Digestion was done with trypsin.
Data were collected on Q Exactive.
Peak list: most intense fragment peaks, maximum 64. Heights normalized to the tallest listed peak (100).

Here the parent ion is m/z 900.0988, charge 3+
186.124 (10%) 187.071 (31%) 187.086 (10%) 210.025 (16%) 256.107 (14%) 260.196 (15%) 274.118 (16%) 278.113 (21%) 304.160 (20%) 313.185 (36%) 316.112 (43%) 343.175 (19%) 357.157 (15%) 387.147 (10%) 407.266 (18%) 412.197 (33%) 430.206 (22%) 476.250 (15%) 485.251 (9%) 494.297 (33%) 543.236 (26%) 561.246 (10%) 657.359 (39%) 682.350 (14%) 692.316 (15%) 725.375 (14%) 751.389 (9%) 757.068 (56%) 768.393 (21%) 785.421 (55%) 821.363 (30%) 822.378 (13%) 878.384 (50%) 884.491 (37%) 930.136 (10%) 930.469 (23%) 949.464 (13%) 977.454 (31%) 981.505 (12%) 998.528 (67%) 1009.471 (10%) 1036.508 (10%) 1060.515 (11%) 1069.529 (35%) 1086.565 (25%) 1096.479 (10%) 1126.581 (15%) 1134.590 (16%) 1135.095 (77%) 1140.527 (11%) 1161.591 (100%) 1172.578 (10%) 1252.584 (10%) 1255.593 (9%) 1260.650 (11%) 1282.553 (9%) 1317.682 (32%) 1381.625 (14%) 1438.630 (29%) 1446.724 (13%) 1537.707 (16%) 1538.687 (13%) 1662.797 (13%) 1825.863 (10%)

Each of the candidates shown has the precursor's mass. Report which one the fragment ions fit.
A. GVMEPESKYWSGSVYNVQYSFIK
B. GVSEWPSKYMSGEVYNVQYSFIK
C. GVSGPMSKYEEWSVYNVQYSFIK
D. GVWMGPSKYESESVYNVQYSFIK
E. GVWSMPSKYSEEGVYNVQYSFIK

Option E.

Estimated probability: 99%
Peak identities:
y9 1161.591
y8 998.528
y6 785.421
int(EEG) 316.112
y5 657.359
y7 884.491
int(PSK) 313.185
y18^2 1069.529
b4-H2O 412.197
y4 494.297
y11 1317.682
int(EG) 187.071
b13 1438.630
b5-H2O 543.236
b4 430.206
y6-NH3 768.393
int(YN) 278.113
b3 343.175
y3 407.266
int(WS) 274.118
b14 1537.707
y2 260.196
int(PSKY) 476.250
int(WS-H2O) 256.107
b12 1381.625
y12 1446.724
y14 1662.797
y8-NH3 981.505
y18-H2O^2 1060.515
y10 1260.650
b5 561.246
b9 1036.508
b11 1252.584
y15 1825.863